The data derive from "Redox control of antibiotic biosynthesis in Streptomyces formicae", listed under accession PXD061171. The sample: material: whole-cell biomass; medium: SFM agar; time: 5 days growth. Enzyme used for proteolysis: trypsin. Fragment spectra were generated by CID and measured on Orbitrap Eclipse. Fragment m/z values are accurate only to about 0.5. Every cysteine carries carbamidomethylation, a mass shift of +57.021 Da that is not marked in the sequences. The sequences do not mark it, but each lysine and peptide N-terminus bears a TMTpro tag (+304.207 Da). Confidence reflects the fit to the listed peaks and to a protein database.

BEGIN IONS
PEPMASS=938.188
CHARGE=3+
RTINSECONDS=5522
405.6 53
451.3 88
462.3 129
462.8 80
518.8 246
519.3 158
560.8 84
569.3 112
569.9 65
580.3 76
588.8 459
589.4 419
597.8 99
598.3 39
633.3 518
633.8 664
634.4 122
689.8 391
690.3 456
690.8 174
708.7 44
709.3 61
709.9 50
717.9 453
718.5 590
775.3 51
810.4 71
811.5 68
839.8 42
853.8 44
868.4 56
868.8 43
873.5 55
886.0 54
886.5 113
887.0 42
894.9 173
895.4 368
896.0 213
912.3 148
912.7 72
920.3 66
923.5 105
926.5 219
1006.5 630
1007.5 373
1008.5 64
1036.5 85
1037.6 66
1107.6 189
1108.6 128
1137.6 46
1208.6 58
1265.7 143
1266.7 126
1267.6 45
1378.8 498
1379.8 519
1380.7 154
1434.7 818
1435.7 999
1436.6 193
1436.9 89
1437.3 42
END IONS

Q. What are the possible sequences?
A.
  AYAEALITGALPETTPTDIEK (very strong, 99%)

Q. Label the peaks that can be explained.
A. {"y1": 451.3, "b6^2": 462.3, "b7^2": 518.8, "y2": 580.3, "b9^2": 597.8, "b10^2": 633.8, "b11^2": 690.3, "y10^2": 717.9, "b5": 810.4, "b14^2": 853.8, "b6": 923.5, "y6": 1006.5, "y6 isotope": 1007.5, "b7": 1036.5, "y7": 1107.6, "y7 isotope": 1108.6, "y8": 1208.6, "b10": 1265.7, "b10 isotope": 1266.7, "b11": 1378.8, "b11 isotope": 1379.8, "y10": 1434.7}

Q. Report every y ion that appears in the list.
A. y1, y2, y6, y7, y8 and y10.